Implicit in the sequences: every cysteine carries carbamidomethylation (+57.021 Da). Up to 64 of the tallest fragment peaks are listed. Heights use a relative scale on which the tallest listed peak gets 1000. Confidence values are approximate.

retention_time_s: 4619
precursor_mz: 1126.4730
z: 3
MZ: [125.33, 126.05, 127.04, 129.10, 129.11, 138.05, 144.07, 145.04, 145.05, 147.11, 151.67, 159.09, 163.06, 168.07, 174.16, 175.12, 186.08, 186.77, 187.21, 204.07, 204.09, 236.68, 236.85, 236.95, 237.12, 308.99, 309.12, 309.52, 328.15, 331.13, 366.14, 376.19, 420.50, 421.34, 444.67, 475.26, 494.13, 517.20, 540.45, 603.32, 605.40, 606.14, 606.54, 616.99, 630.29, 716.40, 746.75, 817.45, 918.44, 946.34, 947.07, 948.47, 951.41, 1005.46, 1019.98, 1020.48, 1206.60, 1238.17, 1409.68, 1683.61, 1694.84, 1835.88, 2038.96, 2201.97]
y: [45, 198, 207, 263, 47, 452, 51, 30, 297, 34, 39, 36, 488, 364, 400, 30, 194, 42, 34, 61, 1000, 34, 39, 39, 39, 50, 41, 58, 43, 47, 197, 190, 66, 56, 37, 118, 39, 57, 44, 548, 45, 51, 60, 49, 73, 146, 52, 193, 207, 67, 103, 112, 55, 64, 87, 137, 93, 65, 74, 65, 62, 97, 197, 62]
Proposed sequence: WTNDLGSN[Glycan:HexNAc2Hex7]MTIGAVNSR isolated at M+1 [fairly confident]
Modified residues: an N-glycan of composition HexNAc2Hex7 on N8 | Chemical formula: C134H218N26O72S | Backbone bonds with an ion: 8 of 16 | Protein match: Avidin (AVD, P02701) | Residues: 34-50 | Measured neutral mass: 3376.397 Da (M+1 peak) | Order not fixed by the main ion series: W1-D4, G6-M9, G12-A13, N15-S16
Peak annotations: 175.12: y1 +R | 376.19: y3 +NS | 475.26: y4 +V | 603.32: y6 +GA | 716.40: y7 +I | 817.45: y8 +T | 1206.60: y12 | 517.20: b4 | 630.29: b5 +L | 138.05: HexNAc fragment | 144.07: HexNAc fragment | 168.07: HexNAc-2H2O | 186.08: HexNAc-H2O | 204.09: HexNAc | 366.14: HexHexNAc | 918.44: Y0^2 | 1019.98: Y1^2 | 1835.88: Y0 | 2038.96: Y1 | 331.13: int(TND) | 159.09: immonium W | 1020.48: Y1^2 isotope

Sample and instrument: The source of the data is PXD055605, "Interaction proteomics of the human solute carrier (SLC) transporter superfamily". The biological source of the sample is Homo sapiens. Recorded for this sample: strain: HEK 293 Jump In T-REx; material: cells; genotype: overexpression of strep-HA-tagged SLC15A3; treatment: doxycycline induction; dose: 1 µg/mL doxycycline; time: 24 h induction; medium: high-glucose DMEM with 10% FBS; extract: StrepTactin affinity purification. Proteins were digested with trypsin. Data were collected with HCD fragmentation on Q Exactive.